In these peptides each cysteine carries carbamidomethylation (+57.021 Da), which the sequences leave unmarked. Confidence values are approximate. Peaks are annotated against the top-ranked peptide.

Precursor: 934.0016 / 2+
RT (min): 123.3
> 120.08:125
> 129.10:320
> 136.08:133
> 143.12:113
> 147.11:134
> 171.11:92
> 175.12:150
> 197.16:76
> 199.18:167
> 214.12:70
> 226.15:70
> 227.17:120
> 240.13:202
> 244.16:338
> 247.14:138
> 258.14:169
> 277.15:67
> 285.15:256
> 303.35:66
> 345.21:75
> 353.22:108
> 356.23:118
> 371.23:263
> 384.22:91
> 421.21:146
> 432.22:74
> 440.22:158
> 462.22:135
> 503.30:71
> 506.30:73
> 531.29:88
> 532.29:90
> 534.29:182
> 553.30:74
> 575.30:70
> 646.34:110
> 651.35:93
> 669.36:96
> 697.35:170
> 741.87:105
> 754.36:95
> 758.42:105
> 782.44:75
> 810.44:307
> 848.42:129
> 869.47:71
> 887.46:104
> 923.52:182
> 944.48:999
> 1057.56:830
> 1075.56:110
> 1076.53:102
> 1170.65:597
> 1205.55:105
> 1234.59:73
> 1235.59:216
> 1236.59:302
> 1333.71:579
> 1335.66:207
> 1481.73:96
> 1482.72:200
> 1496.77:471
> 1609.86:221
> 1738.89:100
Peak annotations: nothing assigned
Proposed sequence: unknown

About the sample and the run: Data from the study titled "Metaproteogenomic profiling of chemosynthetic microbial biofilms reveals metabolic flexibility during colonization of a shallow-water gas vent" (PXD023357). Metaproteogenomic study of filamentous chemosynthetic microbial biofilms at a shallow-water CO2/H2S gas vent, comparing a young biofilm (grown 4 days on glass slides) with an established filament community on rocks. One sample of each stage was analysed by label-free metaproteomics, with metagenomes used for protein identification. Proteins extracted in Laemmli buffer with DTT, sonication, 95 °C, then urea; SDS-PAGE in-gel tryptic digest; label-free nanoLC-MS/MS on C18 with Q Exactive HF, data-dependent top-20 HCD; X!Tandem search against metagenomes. Sample conditions: organism: microbial mat metagenome (Epsilon- and Gammaproteobacteria); material: filamentous microbial biofilm; setting: shallow-water marine gas vent, about 3 m depth; extract: total protein, Laemmli buffer and urea, in-gel trypsin digest; method: label-free nanoLC-MS/MS, C18, Q Exactive HF, data-dependent acquisition. enzyme=trypsin.